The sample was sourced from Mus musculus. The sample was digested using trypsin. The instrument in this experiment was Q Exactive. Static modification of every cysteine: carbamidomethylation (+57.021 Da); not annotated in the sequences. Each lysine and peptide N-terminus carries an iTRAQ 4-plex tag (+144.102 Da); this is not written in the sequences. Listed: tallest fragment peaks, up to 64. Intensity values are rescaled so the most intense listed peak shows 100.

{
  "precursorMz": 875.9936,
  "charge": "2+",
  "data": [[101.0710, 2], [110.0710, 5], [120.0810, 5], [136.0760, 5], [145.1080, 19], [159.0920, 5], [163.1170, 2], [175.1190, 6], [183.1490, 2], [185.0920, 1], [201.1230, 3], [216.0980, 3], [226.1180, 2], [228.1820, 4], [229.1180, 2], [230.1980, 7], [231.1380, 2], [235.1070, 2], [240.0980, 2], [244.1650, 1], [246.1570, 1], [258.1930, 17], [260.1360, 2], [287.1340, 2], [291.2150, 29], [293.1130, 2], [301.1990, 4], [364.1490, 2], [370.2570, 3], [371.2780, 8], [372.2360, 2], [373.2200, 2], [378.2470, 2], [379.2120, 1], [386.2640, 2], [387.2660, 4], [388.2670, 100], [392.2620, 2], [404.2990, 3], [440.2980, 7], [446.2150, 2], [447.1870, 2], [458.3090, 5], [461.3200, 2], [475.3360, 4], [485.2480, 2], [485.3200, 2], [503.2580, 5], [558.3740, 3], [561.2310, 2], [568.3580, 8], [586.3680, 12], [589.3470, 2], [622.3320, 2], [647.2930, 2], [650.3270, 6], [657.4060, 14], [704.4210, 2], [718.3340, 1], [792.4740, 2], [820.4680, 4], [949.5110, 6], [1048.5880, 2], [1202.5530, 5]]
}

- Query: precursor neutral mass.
  Evaluating 2 × (m/z − 1.00728) gives 1749.973 Da.

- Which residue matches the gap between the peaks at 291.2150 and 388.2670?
  Observed difference: 97.0520. Matching residue: proline (P). Residue mass: 97.0528.

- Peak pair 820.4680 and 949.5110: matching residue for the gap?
  A gap of 129.0430 fits glutamate (E), residue mass 129.0426.

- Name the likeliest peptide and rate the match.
  LISQAYEVLSDPK
Assignment confidence: very high, 99%
Close rivals: nothing close

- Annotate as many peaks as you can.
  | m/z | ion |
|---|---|
| 101.07 | imm Q |
| 136.08 | imm Y |
| 145.11 | tag ion |
| 201.12 | IS internal |
| 216.10 | SQ internal |
| 229.12 | EV internal |
| 230.20 | a1 |
| 235.11 | AY internal |
| 258.19 | b1 |
| 287.13 | SQA internal |
| 291.22 | y1 |
| 293.11 | YE internal |
| 364.15 | AYE internal |
| 370.26 | y2-H2O |
| 371.28 | b2 |
| 388.27 | y2 |
| 440.30 | b3-H2O |
| 458.31 | b3 |
| 558.37 | a4 |
| 568.36 | b4-H2O |
| 586.37 | b4 |
| 657.41 | b5 |
| 792.47 | a6 |
| 820.47 | b6 |
| 949.51 | b7 |
| 1048.59 | b8 |